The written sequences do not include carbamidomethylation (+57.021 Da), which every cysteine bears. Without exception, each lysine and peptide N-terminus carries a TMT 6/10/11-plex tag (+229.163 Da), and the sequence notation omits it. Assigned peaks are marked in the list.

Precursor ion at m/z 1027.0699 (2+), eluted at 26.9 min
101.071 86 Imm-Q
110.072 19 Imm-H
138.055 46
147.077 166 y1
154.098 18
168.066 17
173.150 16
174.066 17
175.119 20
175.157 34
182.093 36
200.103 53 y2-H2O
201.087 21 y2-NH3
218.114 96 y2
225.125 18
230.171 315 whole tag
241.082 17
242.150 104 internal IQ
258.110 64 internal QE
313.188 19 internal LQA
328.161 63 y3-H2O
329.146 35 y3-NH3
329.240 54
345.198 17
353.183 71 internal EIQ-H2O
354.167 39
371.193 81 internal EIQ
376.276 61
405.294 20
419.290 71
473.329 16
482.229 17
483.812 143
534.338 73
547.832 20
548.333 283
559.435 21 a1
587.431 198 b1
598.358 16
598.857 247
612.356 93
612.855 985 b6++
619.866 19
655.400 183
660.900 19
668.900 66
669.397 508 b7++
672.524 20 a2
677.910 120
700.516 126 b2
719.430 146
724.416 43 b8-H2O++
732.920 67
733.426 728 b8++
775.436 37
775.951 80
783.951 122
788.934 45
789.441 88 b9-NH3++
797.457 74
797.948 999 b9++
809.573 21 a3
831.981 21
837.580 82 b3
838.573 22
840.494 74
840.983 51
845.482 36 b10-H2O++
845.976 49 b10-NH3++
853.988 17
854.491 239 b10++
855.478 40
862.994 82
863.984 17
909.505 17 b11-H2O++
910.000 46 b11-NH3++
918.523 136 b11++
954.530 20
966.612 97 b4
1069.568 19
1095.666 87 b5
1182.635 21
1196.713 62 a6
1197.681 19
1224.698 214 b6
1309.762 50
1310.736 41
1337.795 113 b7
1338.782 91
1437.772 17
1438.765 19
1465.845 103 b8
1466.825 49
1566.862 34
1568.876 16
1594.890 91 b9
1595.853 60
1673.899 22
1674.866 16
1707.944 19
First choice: KLHEEEIQELQAQ
Chance of being right: 99%
Modifications: only the fixed ones | Calculated monoisotopic mass: 2052.1257 Da | Intensity explained: 66% | Cleavages seen: 12 of 12 | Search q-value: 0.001 | Protein: Vimentin (VIM, P08670) | Residues: 236-248 | Protein's organism: Homo sapiens | Precursor neutral mass: 2052.125 Da | Cleavage: one end was not made by the enzyme

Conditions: organism=Homo sapiens. Experimental condition: run type: fraction series; material: synovial tissue; mixed groups: rheumatoid arthritis pools and osteoarthritis pools; extract: high pH reversed-phase peptide fraction. Cleaved with trypsin. Spectra from Q Exactive, fragmentation method HCD.